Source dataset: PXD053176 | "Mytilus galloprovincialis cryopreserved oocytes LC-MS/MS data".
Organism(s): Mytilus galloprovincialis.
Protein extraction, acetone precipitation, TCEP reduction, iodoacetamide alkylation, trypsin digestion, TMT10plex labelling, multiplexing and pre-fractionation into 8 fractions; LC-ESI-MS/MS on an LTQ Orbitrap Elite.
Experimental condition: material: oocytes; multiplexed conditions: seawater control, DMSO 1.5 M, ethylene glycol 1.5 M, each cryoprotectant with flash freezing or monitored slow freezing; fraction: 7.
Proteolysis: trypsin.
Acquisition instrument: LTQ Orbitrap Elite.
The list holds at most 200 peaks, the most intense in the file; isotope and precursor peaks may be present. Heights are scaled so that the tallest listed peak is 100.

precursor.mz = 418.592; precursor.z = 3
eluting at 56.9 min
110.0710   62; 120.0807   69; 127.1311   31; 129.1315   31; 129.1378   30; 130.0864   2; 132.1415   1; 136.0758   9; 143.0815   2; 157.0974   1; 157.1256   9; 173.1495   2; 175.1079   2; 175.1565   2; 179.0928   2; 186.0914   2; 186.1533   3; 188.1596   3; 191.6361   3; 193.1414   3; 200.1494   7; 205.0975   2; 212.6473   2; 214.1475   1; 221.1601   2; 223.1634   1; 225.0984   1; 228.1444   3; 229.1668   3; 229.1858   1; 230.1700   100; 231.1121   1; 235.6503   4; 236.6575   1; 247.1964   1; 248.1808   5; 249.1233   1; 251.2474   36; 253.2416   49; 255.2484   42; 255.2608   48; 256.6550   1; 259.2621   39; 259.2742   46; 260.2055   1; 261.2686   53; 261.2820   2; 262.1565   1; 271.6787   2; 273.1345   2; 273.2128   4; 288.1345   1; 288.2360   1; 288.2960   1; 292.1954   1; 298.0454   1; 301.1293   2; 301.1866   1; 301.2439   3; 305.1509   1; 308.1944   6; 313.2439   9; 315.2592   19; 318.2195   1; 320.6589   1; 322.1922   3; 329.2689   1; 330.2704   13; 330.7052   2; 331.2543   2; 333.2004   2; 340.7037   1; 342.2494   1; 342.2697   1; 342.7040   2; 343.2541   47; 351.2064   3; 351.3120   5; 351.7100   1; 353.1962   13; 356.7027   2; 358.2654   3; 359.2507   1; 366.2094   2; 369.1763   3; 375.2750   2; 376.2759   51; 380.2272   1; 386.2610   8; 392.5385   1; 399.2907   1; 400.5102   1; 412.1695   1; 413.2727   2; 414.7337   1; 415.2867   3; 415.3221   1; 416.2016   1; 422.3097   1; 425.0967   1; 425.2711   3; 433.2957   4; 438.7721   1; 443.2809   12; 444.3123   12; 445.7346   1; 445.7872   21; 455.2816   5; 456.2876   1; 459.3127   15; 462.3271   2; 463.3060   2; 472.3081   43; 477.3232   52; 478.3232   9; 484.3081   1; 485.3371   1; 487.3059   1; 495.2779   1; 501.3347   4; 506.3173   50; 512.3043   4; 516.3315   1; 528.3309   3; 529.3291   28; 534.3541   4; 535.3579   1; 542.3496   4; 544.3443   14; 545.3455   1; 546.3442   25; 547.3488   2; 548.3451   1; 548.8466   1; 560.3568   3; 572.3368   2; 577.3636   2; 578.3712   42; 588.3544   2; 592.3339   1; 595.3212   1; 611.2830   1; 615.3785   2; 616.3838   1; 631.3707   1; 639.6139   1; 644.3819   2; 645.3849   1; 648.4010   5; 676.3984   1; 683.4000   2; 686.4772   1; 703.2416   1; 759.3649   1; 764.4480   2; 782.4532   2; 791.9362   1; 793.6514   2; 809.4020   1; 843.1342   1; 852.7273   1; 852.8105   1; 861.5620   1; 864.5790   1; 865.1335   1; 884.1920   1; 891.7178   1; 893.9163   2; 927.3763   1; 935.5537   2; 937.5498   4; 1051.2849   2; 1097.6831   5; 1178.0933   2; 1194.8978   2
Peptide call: NK(+229.16)GFTTK(+229.16)
Est. probability: 98%
Modifications: a TMT 6/10/11-plex tag on K2 and a TMT 6/10/11-plex tag on K7 | Chemical formula: C51[13C]8H98N12[15N]2O15 | Calculated mass: 1252.7545 Da | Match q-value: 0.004
Explained peaks: 120.0807 [imm F]; 127.1311 [reporter ion]; 129.1315 [reporter ion]; 129.1378 [reporter ion]; 228.1444 [b2-NH3 2+]; 230.1700 [intact tag]; 236.6575 [b2 2+]; 256.6550 [b3-NH3 2+]; 358.2654 [y1-H2O]; 359.2507 [y1-NH3]; 376.2759 [y1]; 444.3123 [a2]; 455.2816 [b2-NH3]; 456.2876 [b2-NH3 isotope]; 459.3127 [y2-H2O]; 472.3081 [b2]; 477.3232 [y2]; 478.3232 [y2 isotope]; 501.3347 [a3]; 512.3043 [b3-NH3]; 529.3291 [b3]; 560.3568 [y3-H2O]; 578.3712 [y3]; 648.4010 [a4]; 676.3984 [b4]; 764.4480 [y5-H2O]; 782.4532 [y5]